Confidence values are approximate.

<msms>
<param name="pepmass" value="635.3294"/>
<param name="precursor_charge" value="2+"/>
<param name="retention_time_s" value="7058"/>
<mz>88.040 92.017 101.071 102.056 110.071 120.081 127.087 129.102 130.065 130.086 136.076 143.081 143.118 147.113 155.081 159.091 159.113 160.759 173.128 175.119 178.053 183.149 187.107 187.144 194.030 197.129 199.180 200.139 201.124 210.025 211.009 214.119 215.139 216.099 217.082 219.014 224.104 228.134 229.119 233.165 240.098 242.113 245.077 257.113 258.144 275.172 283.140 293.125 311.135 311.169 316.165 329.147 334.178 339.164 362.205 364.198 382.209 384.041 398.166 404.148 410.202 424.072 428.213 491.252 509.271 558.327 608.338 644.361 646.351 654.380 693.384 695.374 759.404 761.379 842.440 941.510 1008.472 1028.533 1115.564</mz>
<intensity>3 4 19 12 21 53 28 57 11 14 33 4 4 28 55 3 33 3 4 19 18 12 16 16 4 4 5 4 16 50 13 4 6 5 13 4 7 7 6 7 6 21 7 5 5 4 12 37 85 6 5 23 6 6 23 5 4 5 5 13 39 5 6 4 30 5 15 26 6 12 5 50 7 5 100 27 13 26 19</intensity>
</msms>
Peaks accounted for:
147.113: y1
275.172: y2
362.205: y3
509.271: y4
608.338: y5
695.374: y6
842.440: y7
941.510: y8
1028.533: y9
1115.564: y10
155.081: b2
242.113: b3
329.147: b4
428.213: b5
761.379: b8
129.102: y1-H2O
130.086: y1-NH3
258.144: y2-NH3
491.252: y4-H2O
224.104: b3-H2O
311.135: b4-H2O
410.202: b5-H2O
127.087: a2
214.119: a3
159.113: internal SV-CO
187.107: internal SV
216.099: internal SQ
316.165: internal SVF-H2O
334.178: internal SVF
101.071: imm(Q)
120.081: imm(F)
Peptide call: [Delta:H(2)C(2)]-AGSSVFSVFSQK
Confidence in the match: highly likely, 90%
Modifications: an acetaldehyde adduct on the N-terminus | Theoretical neutral mass: 1268.6401 Da | Error: +3.3 ppm | Cleavages seen: 10 of 11 | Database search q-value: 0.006 | Measured neutral mass: 1268.644 Da | Order taken from the database: A1-G2

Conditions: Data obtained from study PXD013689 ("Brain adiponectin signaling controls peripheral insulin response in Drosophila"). The material is from Drosophila melanogaster. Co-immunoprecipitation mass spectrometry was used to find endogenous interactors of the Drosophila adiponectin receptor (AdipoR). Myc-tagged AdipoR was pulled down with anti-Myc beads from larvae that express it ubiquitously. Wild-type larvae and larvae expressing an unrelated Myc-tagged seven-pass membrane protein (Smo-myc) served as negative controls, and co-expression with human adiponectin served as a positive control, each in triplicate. Sample conditions: material: whole larvae lysate; extract: anti-Myc immunoprecipitation. The peptides result from digestion with trypsin. Mass spectrometer: Q Exactive.